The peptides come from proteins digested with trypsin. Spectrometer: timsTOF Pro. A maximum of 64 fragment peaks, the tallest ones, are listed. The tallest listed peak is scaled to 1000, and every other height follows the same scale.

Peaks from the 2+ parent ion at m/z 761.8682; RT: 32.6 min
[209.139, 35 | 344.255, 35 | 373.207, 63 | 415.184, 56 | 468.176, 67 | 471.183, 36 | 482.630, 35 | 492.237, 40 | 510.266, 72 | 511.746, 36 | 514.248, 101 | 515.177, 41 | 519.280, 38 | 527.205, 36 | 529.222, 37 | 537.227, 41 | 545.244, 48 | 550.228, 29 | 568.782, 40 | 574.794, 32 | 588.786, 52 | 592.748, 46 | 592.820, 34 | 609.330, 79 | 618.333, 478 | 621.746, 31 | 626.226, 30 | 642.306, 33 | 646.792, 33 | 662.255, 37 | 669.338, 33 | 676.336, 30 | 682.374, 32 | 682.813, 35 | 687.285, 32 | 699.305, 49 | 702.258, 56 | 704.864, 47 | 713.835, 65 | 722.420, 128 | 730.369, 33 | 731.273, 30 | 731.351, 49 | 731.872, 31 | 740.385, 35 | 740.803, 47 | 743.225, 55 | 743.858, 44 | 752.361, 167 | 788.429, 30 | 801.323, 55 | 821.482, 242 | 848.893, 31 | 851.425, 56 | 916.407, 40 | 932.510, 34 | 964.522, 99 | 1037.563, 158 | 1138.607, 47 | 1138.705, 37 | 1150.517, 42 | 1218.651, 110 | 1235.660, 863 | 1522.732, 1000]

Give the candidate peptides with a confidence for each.
DGDPTSEVIVHPEK (confidence 0.99)

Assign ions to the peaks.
[(373.207, "y3"), (415.184, "internal PTSE"), (468.176, "b5-H2O"), (510.266, "y4"), (514.248, "internal PTSEV"), (519.280, "y9(2+)"), (609.330, "y5"), (618.333, "y11(2+)"), (702.258, "b7"), (722.420, "y6"), (801.323, "b8"), (821.482, "y7"), (932.510, "y8-H2O"), (1037.563, "y9"), (1138.607, "y10"), (1150.517, "b11"), (1218.651, "y11-NH3"), (1235.660, "y11"), (1522.732, "p")]